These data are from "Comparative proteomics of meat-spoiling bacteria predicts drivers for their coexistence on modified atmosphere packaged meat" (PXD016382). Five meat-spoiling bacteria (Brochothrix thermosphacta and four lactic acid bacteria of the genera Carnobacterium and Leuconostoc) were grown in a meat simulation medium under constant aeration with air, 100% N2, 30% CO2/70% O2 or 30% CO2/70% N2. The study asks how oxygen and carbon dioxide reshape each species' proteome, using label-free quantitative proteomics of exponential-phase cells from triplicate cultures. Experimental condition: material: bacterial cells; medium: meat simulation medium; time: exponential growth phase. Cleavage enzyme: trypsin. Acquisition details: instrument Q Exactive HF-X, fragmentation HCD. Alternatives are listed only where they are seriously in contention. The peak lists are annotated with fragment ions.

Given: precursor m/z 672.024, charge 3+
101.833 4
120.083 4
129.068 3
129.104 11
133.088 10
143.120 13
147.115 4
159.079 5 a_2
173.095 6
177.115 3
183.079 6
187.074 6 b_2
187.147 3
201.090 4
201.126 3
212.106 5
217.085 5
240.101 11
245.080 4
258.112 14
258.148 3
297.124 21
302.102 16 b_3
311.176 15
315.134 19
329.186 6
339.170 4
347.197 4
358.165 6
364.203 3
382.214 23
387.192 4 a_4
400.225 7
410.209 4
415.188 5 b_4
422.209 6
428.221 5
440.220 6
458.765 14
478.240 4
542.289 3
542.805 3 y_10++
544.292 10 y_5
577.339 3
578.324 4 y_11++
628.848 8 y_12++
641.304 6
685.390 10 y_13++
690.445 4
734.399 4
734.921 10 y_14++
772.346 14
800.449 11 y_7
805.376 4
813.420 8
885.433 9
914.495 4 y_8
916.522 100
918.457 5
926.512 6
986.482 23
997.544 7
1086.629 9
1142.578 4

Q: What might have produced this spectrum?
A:
- DADIMVITAGINQKPGQSR (probable)
Probably co-isolated: EAGVTIMYMAEK, charge 2, m/z 671.83; its peaks: 147.115: y_1 | 201.090: b_2 | 258.112: b_3 | 347.197: y_3 | 478.240: y_4 | 641.304: y_5 | 772.346: y_6 | 885.433: y_7 | 986.482: y_8 | 1142.578: y_10